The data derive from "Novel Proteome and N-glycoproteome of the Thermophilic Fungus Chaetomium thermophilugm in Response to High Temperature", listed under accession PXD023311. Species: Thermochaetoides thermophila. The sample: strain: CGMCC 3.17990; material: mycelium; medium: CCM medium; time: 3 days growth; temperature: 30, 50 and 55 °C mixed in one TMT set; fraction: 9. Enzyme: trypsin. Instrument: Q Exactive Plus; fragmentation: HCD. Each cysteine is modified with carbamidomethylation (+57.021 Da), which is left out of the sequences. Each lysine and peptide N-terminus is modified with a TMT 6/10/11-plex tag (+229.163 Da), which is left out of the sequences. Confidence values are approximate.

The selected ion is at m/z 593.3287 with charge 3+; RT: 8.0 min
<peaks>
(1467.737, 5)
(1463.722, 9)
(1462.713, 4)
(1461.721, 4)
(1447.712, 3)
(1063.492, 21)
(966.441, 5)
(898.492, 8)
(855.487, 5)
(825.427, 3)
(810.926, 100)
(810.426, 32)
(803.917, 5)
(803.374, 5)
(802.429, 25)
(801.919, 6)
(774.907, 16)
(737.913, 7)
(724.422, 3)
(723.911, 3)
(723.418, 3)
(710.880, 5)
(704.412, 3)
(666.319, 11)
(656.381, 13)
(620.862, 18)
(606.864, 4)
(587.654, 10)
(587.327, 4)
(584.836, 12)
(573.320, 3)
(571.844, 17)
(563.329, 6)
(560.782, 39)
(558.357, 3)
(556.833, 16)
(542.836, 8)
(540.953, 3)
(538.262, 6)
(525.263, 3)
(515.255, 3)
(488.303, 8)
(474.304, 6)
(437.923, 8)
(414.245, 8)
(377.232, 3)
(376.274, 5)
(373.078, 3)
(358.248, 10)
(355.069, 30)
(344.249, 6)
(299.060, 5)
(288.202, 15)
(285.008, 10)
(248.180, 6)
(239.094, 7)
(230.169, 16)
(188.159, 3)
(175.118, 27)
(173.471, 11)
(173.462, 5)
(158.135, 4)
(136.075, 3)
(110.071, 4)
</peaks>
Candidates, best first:
* GAKPYHQAYER (99%)
Elemental formula: C75[13C]8H126N20[15N]2O21; Monoisotopic mass: 1776.9677 Da; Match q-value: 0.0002; Protein: Formyltetrahydrofolate deformylase-like protein (CTHT_0010500, G0S0M1); Position in protein: 202-212; Species: Chaetomium thermophilum; Observed mass: 1776.964 Da; Order taken from the database: G1-A2
Assigned peaks: 175.12 (y1), 802.43 (b10^2+), 1063.49 (y8), 620.86 (b7^2+), 230.17 (tag ion), 556.83 (b6^2+), 656.38 (b8^2+), 666.32 (y5), 358.25 (b3^2+), 587.65 (parent-NH3^3+), 488.30 (b5^2+), 737.91 (b9^2+), 538.26 (y4), 803.37 (y6), 710.88 (y9^2+), 966.44 (y7), 110.07 (imm(H)), 587.33 (parent-H2O^3+), 136.08 (imm(Y))